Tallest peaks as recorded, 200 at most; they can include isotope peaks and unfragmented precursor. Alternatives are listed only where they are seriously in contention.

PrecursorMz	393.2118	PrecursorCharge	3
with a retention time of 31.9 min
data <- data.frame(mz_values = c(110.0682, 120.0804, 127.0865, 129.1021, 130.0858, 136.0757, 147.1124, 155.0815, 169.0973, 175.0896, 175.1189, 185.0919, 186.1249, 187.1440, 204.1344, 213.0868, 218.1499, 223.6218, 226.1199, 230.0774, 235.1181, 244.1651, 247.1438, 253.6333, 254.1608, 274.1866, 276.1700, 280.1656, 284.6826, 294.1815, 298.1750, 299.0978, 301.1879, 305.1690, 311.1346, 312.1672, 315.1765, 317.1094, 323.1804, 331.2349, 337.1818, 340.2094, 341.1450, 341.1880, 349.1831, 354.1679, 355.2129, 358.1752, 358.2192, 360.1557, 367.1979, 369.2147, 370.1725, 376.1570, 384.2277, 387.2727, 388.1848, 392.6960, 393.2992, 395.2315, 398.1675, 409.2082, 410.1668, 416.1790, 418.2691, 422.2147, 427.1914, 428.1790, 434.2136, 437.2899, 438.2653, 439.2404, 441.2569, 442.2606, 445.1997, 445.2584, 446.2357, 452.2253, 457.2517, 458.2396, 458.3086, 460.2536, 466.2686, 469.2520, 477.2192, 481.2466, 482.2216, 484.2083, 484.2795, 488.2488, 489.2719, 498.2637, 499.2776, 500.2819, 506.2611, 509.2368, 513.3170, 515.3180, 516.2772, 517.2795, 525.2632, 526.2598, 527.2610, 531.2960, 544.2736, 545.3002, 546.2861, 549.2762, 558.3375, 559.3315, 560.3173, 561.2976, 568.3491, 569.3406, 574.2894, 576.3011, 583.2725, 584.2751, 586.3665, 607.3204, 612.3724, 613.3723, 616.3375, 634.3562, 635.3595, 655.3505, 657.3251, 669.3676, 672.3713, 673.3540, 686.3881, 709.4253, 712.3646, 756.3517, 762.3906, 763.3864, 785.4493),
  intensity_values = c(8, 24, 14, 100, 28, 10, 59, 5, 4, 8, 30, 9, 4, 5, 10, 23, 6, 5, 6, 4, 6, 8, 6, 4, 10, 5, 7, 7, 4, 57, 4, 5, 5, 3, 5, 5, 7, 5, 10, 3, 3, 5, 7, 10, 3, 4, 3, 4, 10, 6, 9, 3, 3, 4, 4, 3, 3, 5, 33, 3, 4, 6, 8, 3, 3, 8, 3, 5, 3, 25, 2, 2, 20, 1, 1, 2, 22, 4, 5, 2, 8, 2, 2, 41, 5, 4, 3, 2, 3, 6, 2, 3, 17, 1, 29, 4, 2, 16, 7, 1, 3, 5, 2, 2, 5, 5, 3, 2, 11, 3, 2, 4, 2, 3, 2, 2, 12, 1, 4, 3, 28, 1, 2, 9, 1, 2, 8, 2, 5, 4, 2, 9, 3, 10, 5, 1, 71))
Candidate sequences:
* KGGDSVKPDFK | 0.99
PTMs: none | Chemical formula: C52H84N14O17 | Explained intensity: 35% | Measured neutral mass: 1176.614 Da
Fragment matches: 120.08 [immonium F], 129.10 [y1-H2O+], 130.09 [y1-NH3+], 147.11 [y1+], 169.10 [b2-NH3+], 186.12 [b2+], 226.12 [b3-NH3+], 230.08 [int(GGD)], 253.63 [y4++], 276.17 [y2-H2O+], 294.18 [y2+], 317.11 [int(GGDS)], 341.15 [b4-NH3+], 358.18 [b4+], 360.16 [int(PDF)], 409.21 [y3+], 427.19 [b5-H2O+], 428.18 [b5-NH3+], 434.21 [b9-NH3++], 445.20 [b5+], 488.25 [y4-H2O+], 506.26 [y4+], 516.28 [a6+], 517.28 [a6+ isotope], 525.26 [y10++], 526.26 [b6-H2O+], 527.26 [b6-H2O+ isotope], 544.27 [b6+], 616.34 [y5-H2O+], 634.36 [y5+], 635.36 [y5+ isotope], 655.35 [b7-NH3+], 672.37 [b7+]
Further peaks fit a co-eluting peptide: RPSQPPPSLAK, 3+, precursor 393.23. Ions: 218.15 [y2+], 254.16 [b2+], 331.23 [y3+], 418.27 [y4+], 469.25 [b4+], 515.32 [y5+], 612.37 [y6+], 709.43 [y7+]

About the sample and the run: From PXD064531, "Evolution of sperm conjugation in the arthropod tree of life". The sample: organism: Cuerna striata; material: spermatostyles (pooled from several males); extract: SDS-PAGE gel slice, in-gel tryptic digest; fraction: gel slice 2. Protease for the digest: trypsin. Recorded on Orbitrap Fusion Lumos.